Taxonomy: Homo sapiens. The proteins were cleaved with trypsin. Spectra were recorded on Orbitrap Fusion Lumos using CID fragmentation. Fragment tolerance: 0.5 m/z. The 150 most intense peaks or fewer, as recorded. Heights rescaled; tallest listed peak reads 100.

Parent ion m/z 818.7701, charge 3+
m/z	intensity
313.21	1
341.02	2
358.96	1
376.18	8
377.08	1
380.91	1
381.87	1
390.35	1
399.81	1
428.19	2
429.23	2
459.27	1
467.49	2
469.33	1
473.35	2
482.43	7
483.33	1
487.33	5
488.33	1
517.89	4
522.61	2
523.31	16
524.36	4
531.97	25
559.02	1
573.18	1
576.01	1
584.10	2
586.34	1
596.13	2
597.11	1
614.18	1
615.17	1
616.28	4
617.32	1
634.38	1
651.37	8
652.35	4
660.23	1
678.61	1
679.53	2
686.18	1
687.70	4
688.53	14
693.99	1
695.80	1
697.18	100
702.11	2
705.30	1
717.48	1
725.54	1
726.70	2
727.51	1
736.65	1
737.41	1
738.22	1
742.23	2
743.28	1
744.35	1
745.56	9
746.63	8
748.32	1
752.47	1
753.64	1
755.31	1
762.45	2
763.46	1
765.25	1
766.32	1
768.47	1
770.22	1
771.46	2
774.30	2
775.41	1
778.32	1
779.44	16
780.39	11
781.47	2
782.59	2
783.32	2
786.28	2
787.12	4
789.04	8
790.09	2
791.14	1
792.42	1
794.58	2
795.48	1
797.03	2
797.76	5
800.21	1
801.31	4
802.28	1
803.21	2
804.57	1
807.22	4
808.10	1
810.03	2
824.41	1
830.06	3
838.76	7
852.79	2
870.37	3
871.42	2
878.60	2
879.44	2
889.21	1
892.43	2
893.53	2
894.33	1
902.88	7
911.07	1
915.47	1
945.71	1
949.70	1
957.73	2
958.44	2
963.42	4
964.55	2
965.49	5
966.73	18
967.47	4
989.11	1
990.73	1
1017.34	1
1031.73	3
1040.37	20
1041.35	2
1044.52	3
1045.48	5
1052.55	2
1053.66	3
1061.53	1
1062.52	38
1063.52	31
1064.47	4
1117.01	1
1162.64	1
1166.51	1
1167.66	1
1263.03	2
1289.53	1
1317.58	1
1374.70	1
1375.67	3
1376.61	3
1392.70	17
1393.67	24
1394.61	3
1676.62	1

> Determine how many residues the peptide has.
Residue count: 17.

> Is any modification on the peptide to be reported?
Yes. To report: a TMT 6/10/11-plex tag on K2 and a TMT 6/10/11-plex tag on K17.

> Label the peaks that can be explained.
[(376.18, "y1 +K[+229.1629]"), (523.31, "y2 +F"), (651.37, "y3 +Q"), (779.44, "y4 +Q"), (878.60, "y5 +V"), (965.49, "y6 +S"), (1052.55, "y7 +S"), (1392.70, "y10 +PEN"), (697.18, "y10²⁺"), (487.33, "b2 +EK[+229.1629]"), (616.28, "b3 +E"), (963.42, "b6 +EFA"), (482.43, "b6²⁺"), (1062.52, "b7 +V"), (531.97, "b7²⁺"), (702.11, "b10²⁺ +PEN"), (745.56, "b11²⁺ +S"), (789.04, "b12²⁺ +S"), (902.88, "b14²⁺ +VQ"), (966.73, "b15²⁺ +Q"), (1040.37, "b16²⁺ +F"), (1375.67, "y10-NH3"), (1044.52, "b7-H2O"), (1045.48, "b7-NH3"), (893.53, "b14-H2O²⁺"), (377.08, "y1 iso1"), (488.33, "b2 iso1"), (524.36, "y2 iso1"), (617.32, "b3 iso1"), (652.35, "y3 iso1"), (964.55, "b6 iso1"), (1063.52, "b7 iso1")]

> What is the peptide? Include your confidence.
EK[+229.1629]EEFAVPENSSVQQFK[+229.1629] (confident, 98%)

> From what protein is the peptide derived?
Ubiquilin-1 (UBQLN1, Q9UMX0), residues 46 to 62; number of other genes with the same peptide: 1.

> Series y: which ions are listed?
y1, y2, y3, y4, y5, y6, y7 and y10.

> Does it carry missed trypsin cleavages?
1, located after K2.

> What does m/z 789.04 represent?
m/z 789.04 represents b12²⁺, namely the first 12 residues (EKEEFAVPENSS), charge 2+.